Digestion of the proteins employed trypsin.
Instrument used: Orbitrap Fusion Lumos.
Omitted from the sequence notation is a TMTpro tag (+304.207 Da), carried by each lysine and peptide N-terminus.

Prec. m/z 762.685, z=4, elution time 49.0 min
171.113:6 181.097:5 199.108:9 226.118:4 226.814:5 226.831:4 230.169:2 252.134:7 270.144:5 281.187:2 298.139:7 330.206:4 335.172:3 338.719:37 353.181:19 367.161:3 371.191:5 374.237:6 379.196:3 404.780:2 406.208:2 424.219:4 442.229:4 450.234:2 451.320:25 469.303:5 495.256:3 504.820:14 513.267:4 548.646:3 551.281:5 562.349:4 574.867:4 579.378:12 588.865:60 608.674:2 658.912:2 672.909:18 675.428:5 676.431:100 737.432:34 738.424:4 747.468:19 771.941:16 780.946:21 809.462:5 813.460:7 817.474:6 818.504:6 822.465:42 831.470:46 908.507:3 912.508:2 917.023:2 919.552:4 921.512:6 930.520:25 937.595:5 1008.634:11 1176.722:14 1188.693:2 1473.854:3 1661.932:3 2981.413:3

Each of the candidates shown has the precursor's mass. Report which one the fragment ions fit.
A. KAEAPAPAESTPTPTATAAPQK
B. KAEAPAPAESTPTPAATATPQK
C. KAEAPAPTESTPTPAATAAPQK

KAEAPAPAESTPTPTATAAPQK, labeled A. Matched b and y ions per candidate: 23 for A, 19 for B and 15 for C.

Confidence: near certain
Marked peaks: 451.32 = y1 | 579.38 = y2 | 676.43 = y3 | 338.72 = y3 2+ | 747.47 = y4 | 374.24 = y4 2+ | 818.50 = y5 | 919.55 = y6 | 1188.69 = y9 | 404.78 = b2 2+ | 937.60 = b3 | 469.30 = b3 2+ | 1008.63 = b4 | 504.82 = b4 2+ | 1176.72 = b6 | 588.87 = b6 2+ | 672.91 = b8 2+ | 1473.85 = b9 | 737.43 = b9 2+ | 780.95 = b10 2+ | 1661.93 = b11 | 831.47 = b11 2+ | 930.52 = b13 2+ | 562.35 = y2-NH3 | 330.21 = y3-NH3 2+ | 771.94 = b10-H2O 2+ | 822.47 = b11-H2O 2+ | 921.51 = b13-H2O 2+ | 171.11 = int. TP-CO | 181.10 = int. TP-H2O | 199.11 = int. TP | 226.12 = int. PQ | 252.13 = int. PTA-H2O | 270.14 = int. PTA | 298.14 = int. EAP | 371.19 = int. TPTA | 442.23 = int. PTATA | 513.27 = int. PTATAA